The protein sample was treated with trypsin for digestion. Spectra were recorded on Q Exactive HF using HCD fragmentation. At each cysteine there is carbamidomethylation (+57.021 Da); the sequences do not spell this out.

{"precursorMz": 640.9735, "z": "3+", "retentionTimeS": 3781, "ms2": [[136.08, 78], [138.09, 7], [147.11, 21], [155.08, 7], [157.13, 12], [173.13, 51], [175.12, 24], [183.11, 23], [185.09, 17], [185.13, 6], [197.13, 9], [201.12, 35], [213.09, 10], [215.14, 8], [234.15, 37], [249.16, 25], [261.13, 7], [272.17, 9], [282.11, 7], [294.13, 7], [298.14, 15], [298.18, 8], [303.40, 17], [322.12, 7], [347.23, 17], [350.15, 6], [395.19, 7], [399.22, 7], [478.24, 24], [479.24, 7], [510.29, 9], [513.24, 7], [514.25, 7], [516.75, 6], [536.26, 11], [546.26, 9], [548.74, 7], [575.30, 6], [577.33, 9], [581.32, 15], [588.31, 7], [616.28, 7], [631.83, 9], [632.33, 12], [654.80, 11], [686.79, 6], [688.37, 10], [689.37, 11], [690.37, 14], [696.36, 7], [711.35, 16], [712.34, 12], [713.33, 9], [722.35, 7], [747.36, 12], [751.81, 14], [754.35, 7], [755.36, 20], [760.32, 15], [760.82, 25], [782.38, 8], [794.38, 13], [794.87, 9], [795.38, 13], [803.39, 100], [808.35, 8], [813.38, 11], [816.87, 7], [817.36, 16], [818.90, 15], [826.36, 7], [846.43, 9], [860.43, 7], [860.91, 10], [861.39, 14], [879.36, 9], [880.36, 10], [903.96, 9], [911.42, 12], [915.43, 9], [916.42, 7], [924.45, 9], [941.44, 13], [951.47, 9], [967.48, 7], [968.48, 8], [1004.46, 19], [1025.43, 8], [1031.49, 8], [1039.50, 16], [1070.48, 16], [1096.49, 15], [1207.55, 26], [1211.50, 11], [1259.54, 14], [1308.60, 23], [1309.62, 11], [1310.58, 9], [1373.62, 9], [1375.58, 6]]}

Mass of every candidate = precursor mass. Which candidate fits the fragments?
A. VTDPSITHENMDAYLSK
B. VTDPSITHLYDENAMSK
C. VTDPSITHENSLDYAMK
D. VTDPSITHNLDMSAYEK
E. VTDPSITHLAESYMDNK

Candidate A. Matched b and y ions stand at 16 for A, 11 for B, 11 for C, 10 for D and 10 for E.

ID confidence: 0.99
Explained peaks: {"y1": 147.11, "y2": 234.15, "y3": 347.23, "y4": 510.29, "y5": 581.32, "y6": 696.36, "y8": 941.44, "y9": 1070.48, "y10": 1207.55, "y11": 1308.60, "y11 2+": 654.80, "y12 2+": 711.35, "y14 2+": 803.39, "y15 2+": 860.91, "y16 2+": 911.42, "b2": 201.12, "y14-H2O 2+": 794.38, "y14-NH3 2+": 794.87, "b2-H2O": 183.11, "b3-H2O": 298.14, "b4-H2O": 395.19, "a2": 173.13, "int(PS)": 185.09, "int(IT-H2O)": 197.13, "int(DP)": 213.09, "int(IT)": 215.14, "int(PSI)": 298.18, "int(PSIT)": 399.22, "immonium Y": 136.08}